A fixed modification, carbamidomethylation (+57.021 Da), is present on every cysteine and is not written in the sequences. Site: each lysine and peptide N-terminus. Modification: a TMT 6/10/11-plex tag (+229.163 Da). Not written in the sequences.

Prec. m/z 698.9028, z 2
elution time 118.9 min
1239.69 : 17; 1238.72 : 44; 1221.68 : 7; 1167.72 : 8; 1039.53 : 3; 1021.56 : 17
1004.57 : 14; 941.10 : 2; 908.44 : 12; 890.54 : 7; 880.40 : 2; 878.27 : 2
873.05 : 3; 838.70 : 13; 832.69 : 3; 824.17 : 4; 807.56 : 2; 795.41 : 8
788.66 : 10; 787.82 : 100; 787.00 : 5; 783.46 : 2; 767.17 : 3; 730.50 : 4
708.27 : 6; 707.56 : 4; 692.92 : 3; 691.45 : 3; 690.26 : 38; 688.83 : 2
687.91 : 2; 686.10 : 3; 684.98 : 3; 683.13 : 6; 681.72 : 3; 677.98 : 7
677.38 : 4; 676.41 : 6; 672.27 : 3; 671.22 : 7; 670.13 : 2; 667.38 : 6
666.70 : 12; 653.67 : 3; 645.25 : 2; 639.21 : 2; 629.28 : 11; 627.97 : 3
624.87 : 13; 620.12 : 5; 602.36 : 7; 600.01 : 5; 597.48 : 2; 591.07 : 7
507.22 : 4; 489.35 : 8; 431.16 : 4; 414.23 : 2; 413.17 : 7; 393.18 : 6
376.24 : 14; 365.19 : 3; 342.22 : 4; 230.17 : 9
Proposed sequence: YNCQLLK, 0.99
Elemental formula: C57[13C]8H107N13[15N]2O16S
Explained intensity: 27%
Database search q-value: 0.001
From protein: NAD(P)(+)--arginine ADP-ribosyltransferase (Art4, F1MA10)
Matched peaks:
a1	365.19
y1	376.24
b1	393.18
b2	507.22
y3	602.36
a3	639.21
b3	667.38
p-H2O(2+)	690.26
y4	730.50
b4	795.41
y5	890.54
b5	908.44
y6	1004.57
b6	1021.56

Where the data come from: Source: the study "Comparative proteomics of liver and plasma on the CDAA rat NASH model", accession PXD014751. Source organism: Rattus norvegicus. Sample conditions: strain: Han Wistar (RjHan:WI); time: 12 weeks on diet; diet: CDAA and CSAA animals mixed in one TMT plex. Protein cleavage by trypsin. Acquired on Orbitrap Fusion Lumos with CID. The fragment scans are low resolution (about ±0.5 m/z).